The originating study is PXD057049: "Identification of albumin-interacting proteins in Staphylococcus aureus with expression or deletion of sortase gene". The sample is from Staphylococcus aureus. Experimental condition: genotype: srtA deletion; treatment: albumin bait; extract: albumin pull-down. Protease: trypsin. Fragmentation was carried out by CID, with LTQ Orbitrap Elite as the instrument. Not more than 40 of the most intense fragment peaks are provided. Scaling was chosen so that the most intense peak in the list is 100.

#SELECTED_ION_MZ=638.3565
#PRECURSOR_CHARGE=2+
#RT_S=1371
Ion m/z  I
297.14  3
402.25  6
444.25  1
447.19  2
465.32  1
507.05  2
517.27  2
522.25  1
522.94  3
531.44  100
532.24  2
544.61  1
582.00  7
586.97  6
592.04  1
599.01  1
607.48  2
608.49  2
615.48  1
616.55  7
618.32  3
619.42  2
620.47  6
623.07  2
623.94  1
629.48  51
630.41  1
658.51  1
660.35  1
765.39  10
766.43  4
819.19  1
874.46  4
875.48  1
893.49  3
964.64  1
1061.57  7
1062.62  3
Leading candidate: ITPAKFTDLNR - 90%
Mods: none
Formula: C57H94N16O17
Error: +0.1 ppm
Protein: Lipoteichoic acid synthase (ltaS, Q99VQ4)
Residues: 495-505
Taxon: Staphylococcus aureus
Stretches of unproven order: I1-T2, P3-A4, L9-R11
Peaks accounted for:
m/z 402.25: y3
m/z 517.27: y4
m/z 618.32: y5
m/z 765.39: y6
m/z 874.46: b8
m/z 875.48: y7-H2O
m/z 893.49: y7
m/z 1061.57: y9